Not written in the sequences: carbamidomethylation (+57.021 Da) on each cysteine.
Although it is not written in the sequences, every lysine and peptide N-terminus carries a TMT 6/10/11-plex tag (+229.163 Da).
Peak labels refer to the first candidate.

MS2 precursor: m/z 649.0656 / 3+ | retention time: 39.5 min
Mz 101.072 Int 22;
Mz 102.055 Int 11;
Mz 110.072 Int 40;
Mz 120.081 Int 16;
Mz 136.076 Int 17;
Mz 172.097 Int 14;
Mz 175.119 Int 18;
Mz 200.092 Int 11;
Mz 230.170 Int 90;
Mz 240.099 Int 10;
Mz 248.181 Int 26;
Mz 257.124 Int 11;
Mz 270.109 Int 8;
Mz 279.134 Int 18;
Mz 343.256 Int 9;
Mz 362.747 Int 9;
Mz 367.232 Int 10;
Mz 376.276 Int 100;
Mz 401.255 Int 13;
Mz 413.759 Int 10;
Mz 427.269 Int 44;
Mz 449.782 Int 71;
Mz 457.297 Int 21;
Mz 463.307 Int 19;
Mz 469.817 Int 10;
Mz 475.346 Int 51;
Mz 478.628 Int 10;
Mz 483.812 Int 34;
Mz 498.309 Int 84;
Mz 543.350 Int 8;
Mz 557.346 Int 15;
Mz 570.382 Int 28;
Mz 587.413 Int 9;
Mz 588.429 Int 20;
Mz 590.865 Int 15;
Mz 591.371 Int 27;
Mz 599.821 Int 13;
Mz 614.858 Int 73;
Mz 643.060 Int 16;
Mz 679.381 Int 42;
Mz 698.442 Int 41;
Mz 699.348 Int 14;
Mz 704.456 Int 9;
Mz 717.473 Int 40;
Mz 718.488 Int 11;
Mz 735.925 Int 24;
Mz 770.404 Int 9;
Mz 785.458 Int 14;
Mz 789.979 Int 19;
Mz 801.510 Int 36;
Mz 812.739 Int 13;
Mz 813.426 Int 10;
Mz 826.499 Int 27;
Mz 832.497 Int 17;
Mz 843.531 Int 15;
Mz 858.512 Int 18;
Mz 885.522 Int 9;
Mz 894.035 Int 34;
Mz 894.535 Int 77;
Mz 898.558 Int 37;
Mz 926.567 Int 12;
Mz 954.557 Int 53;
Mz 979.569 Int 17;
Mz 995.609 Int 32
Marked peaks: 376.276 is y1, 230.170 is whole tag, 614.858 is b6^2, 475.346 is y2, 427.269 is b3^2, 679.381 is b7^2, 110.072 is imm(H), 717.473 is y4, 483.812 is b4^2, 735.925 is b8^2, 588.429 is y3, 789.979 is y9^2, 832.497 is y5, 979.569 is y6, 120.081 is imm(F), 643.060 is prec-H2O^3, 557.346 is b5^2, 785.458 is b9^2, 102.055 is imm(E), 367.232 is b1, 362.747 is b2^2
ID: HKELFDELVK (confident)
Modified residues: only the fixed ones
Chemical formula: C82[13C]12H152N17[15N]3O23
Precursor mass error: +5.0 ppm
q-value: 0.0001
Protein: Adenosine kinase (Adk, Q64640)
Organism: Rattus norvegicus
Order not shown by the fragments: none

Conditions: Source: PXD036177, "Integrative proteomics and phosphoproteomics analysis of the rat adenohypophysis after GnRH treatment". The analysed material came from Rattus norvegicus. The sample: material: adenohypophysis; multiplexed conditions: negative control and GnRH (gonadorelin) treated. Proteolysis was carried out with trypsin. For these measurements the instrument was Q Exactive HF and fragmentation was done by HCD.